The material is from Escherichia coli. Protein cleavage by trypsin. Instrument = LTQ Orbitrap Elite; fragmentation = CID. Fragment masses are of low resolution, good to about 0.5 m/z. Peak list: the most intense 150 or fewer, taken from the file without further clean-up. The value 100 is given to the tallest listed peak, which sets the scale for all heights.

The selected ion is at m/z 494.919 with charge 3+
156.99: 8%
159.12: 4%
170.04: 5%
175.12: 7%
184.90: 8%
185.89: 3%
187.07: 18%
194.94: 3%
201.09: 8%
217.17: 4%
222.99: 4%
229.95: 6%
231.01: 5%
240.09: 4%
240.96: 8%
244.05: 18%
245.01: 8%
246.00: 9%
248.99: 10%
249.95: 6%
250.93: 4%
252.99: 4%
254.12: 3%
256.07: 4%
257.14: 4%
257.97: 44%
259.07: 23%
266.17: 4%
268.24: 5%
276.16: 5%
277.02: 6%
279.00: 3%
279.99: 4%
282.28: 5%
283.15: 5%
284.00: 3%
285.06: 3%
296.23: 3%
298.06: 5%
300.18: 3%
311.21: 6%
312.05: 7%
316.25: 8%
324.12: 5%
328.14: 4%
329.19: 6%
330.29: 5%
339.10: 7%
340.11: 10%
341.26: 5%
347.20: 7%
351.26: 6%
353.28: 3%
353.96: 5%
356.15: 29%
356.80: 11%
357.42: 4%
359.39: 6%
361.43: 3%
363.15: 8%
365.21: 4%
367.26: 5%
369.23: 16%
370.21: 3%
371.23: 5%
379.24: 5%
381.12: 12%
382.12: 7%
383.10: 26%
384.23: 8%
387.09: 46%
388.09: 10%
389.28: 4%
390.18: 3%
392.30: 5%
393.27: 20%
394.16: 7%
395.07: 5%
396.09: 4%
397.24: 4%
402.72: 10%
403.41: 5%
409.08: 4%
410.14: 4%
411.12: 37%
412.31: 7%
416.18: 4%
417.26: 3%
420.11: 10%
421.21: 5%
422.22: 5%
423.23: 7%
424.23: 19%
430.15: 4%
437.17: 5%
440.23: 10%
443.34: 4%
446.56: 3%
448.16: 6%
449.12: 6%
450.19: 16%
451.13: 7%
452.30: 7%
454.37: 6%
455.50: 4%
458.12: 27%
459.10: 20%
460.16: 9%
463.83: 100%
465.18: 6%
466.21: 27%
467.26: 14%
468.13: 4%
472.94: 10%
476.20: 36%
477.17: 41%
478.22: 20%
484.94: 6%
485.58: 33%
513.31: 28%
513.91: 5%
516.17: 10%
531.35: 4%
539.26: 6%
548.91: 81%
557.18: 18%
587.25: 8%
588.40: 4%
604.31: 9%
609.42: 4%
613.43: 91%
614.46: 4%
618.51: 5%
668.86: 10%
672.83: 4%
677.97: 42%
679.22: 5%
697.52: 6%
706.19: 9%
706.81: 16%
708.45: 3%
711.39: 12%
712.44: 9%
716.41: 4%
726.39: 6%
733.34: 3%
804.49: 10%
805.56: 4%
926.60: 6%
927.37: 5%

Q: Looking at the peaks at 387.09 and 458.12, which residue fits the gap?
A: The gap is 71.03, which matches alanine (A), residue mass 71.04.

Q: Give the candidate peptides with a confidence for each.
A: {"AGEEAVPLEAGHRF": 0.99}

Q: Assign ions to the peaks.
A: y8++ (463.83) | y11++ (613.43) | y10++ (548.91) | b4 (387.09) | b3 (257.97) | y12++ (677.97) | y9++ (513.31) | b5 (458.12) | b6 (557.18) | y13++ (706.81) | b4 iso1 (388.09) | y4 (516.17) | y5 (587.25) | y5 iso1 (588.40)

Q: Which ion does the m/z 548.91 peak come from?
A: Ion: y10++. m/z: 548.91. Corresponds to the last 10 residues (AVPLEAGHRF), charge 2+.

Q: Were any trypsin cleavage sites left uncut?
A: The missed-cleavage count is 1, with no cut after R13.

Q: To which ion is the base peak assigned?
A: That peak, m/z 463.83, is y8++: the last 8 residues (PLEAGHRF), charge 2+.

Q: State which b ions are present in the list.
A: b3, b4, b5 and b6.